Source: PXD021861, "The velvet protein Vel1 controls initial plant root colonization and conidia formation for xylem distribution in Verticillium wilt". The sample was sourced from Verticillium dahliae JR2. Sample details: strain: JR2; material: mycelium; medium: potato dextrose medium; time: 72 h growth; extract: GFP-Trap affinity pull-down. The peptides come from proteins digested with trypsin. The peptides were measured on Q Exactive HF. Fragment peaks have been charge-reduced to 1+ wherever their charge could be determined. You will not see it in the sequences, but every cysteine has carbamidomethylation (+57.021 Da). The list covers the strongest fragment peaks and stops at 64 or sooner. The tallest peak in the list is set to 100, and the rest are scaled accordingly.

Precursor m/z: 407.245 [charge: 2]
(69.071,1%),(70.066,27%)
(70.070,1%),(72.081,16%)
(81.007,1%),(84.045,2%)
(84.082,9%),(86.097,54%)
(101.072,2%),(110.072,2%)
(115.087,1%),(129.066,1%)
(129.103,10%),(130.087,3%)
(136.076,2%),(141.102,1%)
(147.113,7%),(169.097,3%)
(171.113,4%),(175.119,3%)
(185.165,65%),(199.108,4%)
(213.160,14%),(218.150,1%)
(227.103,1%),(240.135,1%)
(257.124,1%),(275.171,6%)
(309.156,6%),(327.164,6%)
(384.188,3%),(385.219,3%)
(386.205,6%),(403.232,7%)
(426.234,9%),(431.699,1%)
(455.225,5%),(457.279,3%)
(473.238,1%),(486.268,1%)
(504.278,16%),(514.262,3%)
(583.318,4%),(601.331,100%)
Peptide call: IVPTQGAK
ID confidence: 99%
Mods: none
Molecular formula: C36H64N10O11
Matched intensity: 94%
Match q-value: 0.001
Protein: 40S ribosomal protein S26 (BJF96_g6982, A0A444RT20)
Location: 127-134
Taxon: Verticillium dahliae
Neutral mass: 812.475 Da
Order not fixed by the main ion series: I1-V2
Annotation:
  601.331 y6
  185.165 a2
  86.097 imm. L/I
  70.066 imm. P
  504.278 y5
  72.081 imm. V
  213.160 b2
  129.103 y1-H2O
  84.082 imm. K-NH3
  426.234 int VPTQ
  403.232 y4
  147.113 y1
  275.171 y3
  327.164 int PTQ
  309.156 int PTQ-H2O
  386.205 y4-NH3
  455.225 int PTQGA
  171.113 int PT-CO
  199.108 int PT
  583.318 y6-H2O
  385.219 y4-H2O
  384.188 int PTQG
  130.087 y1-NH3
  84.045 imm. Q-NH3
  101.072 imm. Q
  218.150 y2
  486.268 y5-H2O
  257.124 int QGA
  129.066 int GA